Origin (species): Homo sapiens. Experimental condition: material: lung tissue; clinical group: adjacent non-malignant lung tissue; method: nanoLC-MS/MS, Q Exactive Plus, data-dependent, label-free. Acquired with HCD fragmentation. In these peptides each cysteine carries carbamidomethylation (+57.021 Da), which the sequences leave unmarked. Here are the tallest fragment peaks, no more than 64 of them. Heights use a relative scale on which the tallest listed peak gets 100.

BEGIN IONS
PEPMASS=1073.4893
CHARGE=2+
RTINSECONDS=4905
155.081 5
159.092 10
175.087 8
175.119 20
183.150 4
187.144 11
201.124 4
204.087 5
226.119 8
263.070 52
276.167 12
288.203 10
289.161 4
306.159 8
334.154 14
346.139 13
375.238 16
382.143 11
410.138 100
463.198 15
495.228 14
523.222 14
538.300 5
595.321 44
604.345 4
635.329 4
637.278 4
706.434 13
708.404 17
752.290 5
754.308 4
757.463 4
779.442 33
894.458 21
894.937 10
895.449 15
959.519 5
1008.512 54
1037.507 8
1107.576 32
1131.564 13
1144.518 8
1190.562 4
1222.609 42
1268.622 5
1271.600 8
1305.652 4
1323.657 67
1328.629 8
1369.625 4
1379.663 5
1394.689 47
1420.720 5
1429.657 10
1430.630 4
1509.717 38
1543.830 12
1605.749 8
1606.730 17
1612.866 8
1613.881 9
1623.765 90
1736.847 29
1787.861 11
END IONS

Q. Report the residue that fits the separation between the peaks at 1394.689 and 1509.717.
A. Gap of 115.028 observed, consistent with residue mass 115.027 for aspartate (D).

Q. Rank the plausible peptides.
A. M[Oxidation]DFINDATDVNDALGYVTR
Match probability: 99%

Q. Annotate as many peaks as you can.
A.
y1: 175.119
VT internal: 201.124
b2: 263.070
y2: 276.167
b3-CH4SO: 346.139
y3: 375.238
a3: 382.143
b3: 410.138
a4: 495.228
b4: 523.222
y4: 538.300
y5: 595.321
y6: 708.404
b6: 752.290
y7: 779.442
y9: 1008.512
y10: 1107.576
y11: 1222.609
y12-H2O: 1305.652
y12: 1323.657
y13: 1394.689
y14: 1509.717
y15-H2O: 1605.749
y15-NH3: 1606.730
y15: 1623.765
y16: 1736.847

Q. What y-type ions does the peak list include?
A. y1, y2, y3, y4, y5, y6, y7, y9, y10, y11, y12, y13, y14, y15 and y16.

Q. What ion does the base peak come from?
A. Ion b3 is the peak at m/z 410.138: the first 3 residues (MDF), charge 1+.

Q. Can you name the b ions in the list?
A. b2, b3, b4 and b6.